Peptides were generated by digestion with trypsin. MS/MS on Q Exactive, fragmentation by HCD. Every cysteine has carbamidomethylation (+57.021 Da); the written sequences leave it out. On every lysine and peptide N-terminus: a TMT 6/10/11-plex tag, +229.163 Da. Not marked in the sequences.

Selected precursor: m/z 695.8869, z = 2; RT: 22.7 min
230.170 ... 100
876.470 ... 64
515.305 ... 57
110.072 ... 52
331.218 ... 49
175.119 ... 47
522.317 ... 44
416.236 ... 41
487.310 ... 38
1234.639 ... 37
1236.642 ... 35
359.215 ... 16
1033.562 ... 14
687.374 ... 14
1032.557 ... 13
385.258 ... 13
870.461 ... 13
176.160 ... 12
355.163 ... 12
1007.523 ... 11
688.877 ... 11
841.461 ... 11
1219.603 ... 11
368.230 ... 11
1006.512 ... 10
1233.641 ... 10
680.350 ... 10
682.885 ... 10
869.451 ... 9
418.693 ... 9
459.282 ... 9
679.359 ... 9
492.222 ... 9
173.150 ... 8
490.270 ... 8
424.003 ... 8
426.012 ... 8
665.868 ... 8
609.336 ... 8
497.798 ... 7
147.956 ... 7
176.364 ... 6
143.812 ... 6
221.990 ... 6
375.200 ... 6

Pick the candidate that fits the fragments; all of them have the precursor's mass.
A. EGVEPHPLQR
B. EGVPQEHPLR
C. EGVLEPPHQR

Candidate B.

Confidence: 0.99
Ions assigned:
tag ion	230.170
y(7)	876.470
b(3)	515.305
imm(H)	110.072
a(1)	331.218
y(1)	175.119
y(4)	522.317
b(2)	416.236
a(3)	487.310
b(1)	359.215
y(9) 13C	1033.562
precursor-NH3++	687.374
y(9)	1032.557
y(3)	385.258
PQE internal	355.163
b(7) 13C	1007.523
a(6)	841.461
y(3)-NH3	368.230
b(7)	1006.512
b(6)	869.451
PQEH internal	492.222